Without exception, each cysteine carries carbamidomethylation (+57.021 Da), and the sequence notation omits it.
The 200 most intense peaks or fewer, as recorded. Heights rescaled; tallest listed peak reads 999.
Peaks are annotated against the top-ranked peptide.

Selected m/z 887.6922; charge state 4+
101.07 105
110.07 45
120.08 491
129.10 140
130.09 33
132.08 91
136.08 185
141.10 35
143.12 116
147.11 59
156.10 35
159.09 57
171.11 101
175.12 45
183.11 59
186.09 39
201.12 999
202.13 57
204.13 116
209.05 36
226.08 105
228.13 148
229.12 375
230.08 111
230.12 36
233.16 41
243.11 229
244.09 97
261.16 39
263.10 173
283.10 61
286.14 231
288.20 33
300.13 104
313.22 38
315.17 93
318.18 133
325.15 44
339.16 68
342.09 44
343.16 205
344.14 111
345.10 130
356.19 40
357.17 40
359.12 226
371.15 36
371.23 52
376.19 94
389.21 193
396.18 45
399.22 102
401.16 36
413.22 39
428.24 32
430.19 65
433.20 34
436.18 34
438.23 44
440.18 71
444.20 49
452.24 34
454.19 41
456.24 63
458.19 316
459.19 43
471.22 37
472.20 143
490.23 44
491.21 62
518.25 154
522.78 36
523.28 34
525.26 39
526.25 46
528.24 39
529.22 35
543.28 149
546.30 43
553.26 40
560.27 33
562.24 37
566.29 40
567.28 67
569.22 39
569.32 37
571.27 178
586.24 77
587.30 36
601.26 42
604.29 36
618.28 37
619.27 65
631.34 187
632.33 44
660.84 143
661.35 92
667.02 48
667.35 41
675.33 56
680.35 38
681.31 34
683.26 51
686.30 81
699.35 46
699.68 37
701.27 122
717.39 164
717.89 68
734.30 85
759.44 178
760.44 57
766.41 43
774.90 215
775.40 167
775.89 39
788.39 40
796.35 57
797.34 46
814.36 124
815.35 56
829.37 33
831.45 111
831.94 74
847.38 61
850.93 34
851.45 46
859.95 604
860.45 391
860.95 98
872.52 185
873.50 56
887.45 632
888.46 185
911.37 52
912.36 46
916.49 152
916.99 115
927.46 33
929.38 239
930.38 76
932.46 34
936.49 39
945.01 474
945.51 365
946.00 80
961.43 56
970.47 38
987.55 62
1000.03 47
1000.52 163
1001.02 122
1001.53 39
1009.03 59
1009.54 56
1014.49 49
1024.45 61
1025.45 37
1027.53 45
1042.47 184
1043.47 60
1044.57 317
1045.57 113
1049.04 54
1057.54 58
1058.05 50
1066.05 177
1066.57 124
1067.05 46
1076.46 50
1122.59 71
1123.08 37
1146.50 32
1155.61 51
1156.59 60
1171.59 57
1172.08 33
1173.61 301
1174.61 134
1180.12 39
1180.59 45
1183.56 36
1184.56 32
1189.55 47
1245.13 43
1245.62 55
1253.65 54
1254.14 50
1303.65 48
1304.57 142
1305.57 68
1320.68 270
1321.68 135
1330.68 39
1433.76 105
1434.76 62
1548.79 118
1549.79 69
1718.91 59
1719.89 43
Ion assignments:
ion	m/z
a2	201.12
y16(2+)	859.95
imm F	120.08
y18(2+)	945.01
y16(2+) isotope	860.45
b2	229.12
y18(2+) isotope	945.51
y10	1044.57
b5	458.19
y11	1173.61
y12	1320.68
b9	929.38
int(IDG)	286.14
int(NQ)	243.11
int(DQD)	359.12
y14(2+)	774.90
int(DIN)	343.16
y4	389.21
y6	631.34
y8	872.52
b10	1042.47
y7	759.44
b6	571.27
y20(2+)	1066.05
int(FD)	263.10
y14(2+) isotope	775.40
y13(2+)	717.39
y19-NH3(2+)	1000.52
y5	518.25
y17(2+)	916.49
a6	543.28
int(IN)	228.13
y12(2+)	660.84
int(IDQD)	472.20
b12	1304.57
y1-H2O	129.10
y12 isotope	1321.68
y11 isotope	1174.61
y3	318.18
b8	814.36
y19-NH3(2+) isotope	1001.02
y14	1548.79
y2	204.13
int(GI-CO)	143.12
y17(2+) isotope	916.99
y10 isotope	1045.57
int(DGG)	230.08
y15(2+)	831.45
b3	344.14
imm Q	101.07
y13	1433.76
int(NQG)	300.13
int(LGLD)	399.22
int(GI)	171.11
y16(2+) 2nd isotope	860.95
int(DQ)	244.09
int(DIF)	376.19
y12(2+) isotope	661.35
b7	686.30
y18(2+) 2nd isotope	946.00
b9 isotope	930.38
y15(2+) isotope	831.94
b5-H2O	440.18
y14 isotope	1549.79
y13(2+) isotope	717.89
b12 isotope	1305.57
a5	430.19
int(DIFD)	491.21
y9	987.55
y13 isotope	1434.76
b10-H2O	1024.45
b10 isotope	1043.47
y11-NH3	1156.59
y1	147.11
y19(2+)	1009.03
y16	1718.91
y20-NH3(2+)	1057.54
a2 isotope	202.13
y7 isotope	760.44
y22-NH3(2+)	1171.59
b8-H2O	796.35
b8 isotope	815.35
y23(2+)	1253.65
b9-H2O	911.37
y11-H2O	1155.61
y20-NH3(2+) isotope	1058.05
y23(2+) isotope	1254.14
y12-NH3	1303.65
y19-H2O(2+)	1000.03
b9-NH3	912.36
y10-NH3	1027.53
int(FDIN)	490.23
b5 isotope	459.19
y23-NH3(2+)	1245.13
int(IDQ)	357.17
int(INQ)	356.19
b6-H2O	553.26
int(QG)	186.09
y19-NH3(2+) 2nd isotope	1001.53
y18-NH3(2+)	936.49
int(DINQ)	471.22
y11(2+)	587.30
b4	401.16
y1-NH3	130.09
Candidate peptides:
1. DIDGGIDQDIFDINQGLGLDLFEGDIKLEANGK: very high, 99%
Modifications: none; Formula: C155H243N39O56; Precursor mass error: +0.9 ppm; Backbone bonds with an ion: 30 of 32; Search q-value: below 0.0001; From protein: Meprin A subunit beta (Mep1b, Q61847); Organism: Mus musculus; Precursor neutral mass: 3546.740 Da; Order not fixed by the main ion series: D1-I2, F11-D12

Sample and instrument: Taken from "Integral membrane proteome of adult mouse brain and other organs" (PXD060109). Derived from Mus musculus. Sample conditions: genotype: wild type; material: kidney; extract: integral membrane fraction (carbonate-extracted); time: adult. The proteins underwent trypsin digestion.